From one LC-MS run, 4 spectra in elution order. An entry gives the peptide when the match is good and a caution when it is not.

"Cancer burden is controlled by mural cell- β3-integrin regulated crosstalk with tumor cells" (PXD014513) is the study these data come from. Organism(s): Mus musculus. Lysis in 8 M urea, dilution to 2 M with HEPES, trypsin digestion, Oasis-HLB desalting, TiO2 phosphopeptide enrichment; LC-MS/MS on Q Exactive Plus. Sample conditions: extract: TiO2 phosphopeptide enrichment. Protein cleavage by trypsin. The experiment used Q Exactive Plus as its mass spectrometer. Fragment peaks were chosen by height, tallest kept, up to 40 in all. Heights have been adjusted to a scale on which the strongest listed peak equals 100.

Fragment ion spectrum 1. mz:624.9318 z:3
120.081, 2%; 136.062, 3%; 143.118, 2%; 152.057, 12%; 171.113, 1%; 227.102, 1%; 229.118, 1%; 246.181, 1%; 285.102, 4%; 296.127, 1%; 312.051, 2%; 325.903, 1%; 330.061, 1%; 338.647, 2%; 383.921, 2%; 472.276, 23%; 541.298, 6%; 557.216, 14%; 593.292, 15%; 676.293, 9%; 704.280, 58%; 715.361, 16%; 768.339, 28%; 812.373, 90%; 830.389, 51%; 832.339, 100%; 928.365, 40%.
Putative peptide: M(ox)HGGTGFAGIDSSS(ph)PEVK
Chance of being right: 0.90
Alternatives: M(ox)HGGTGFAGIDSS(ph)SPEVK (0.05)
The doubt is over which residue is modified.
Calculated monoisotopic mass: 1871.7761 Da
Error: -1.3 ppm
Explained intensity: 72%
Bond coverage: 7 of 17
Measured neutral mass: 1871.774 Da
Assigned peaks under the best match: 246.18 = y2+ | 472.28 = y4+ | 928.37 = y8+ | 285.10 = b2+ | 557.22 = b6+ | 704.28 = b7+ | 832.34 = b9+ | 541.30 = y5-H3PO4+ | 715.36 = y7-H3PO4+ | 830.39 = y8-H3PO4+ | 768.34 = b9-CH4SO+ | 143.12 = internal GI-CO | 171.11 = internal GI | 227.10 = internal PE | 229.12 = internal ID | 120.08 = immonium F

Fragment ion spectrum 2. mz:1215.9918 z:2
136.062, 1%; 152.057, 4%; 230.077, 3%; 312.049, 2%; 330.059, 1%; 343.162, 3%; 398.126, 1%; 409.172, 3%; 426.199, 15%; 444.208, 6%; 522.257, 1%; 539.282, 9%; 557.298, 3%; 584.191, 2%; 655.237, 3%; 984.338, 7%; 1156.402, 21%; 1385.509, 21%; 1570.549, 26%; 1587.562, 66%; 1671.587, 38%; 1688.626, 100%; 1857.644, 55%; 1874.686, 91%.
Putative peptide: DNLTLWTSDTQGDEAEAGEGGEN with a sodium ion in place of a proton (+21.982 Da) (unlocalised)
Chance of being right: 0.90
Measured neutral mass: 2429.969 Da
Assigned peaks: 398.13 = y4+ | 584.19 = y6+ | 655.24 = y7+ | 984.34 = y10+ | 1156.40 = y12+ | 1385.51 = y14+ | 1587.56 = y16+ | 1688.63 = y17+ | 1874.69 = y18+ | 230.08 = b2+ | 343.16 = b3+ | 444.21 = b4+ | 557.30 = b5+ | 1570.55 = y16-NH3+ | 1671.59 = y17-NH3+ | 1857.64 = y18-NH3+ | 426.20 = b4-H2O+ | 539.28 = b5-H2O+

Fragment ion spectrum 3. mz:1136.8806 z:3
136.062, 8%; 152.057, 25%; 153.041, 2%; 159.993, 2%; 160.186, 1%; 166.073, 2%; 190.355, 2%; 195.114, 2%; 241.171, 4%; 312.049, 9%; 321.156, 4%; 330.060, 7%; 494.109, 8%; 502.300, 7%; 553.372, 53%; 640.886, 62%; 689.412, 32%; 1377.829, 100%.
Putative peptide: no confident match
Measured neutral mass: 3407.620 Da

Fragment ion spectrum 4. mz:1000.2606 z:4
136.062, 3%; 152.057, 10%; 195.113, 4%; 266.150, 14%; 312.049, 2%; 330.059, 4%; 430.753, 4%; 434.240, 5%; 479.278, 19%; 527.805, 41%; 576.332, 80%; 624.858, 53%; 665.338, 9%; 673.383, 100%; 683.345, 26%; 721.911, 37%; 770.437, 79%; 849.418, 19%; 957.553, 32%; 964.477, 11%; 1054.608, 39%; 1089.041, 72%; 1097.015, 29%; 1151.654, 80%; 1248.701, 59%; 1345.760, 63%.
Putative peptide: ERAPTGAPS(ph)PGPPS(ph)PGPVVLPAPPAPPPPPPPPPPLPPSR with an M+1 precursor
Chance of being right: 0.90
Calculated monoisotopic mass: 3996.0104 Da
Explained intensity: 89%
Bond coverage: 10 of 39
Measured neutral mass: 3997.013 Da (M+1 peak)
Assigned peaks: 430.75 = y8++ | 957.55 = y9+ | 479.28 = y9++ | 1054.61 = y10+ | 527.81 = y10++ | 1151.65 = y11+ | 576.33 = y11++ | 1248.70 = y12+ | 624.86 = y12++ | 1345.76 = y13+ | 673.38 = y13++ | 721.91 = y14++ | 770.44 = y15++ | 683.35 = b7+ | 1097.02 = b22++ | 665.34 = b7-H2O+ | 849.42 = b9-H3PO4+ | 195.11 = internal PP | 266.15 = internal PAP | 434.24 = internal PAPPA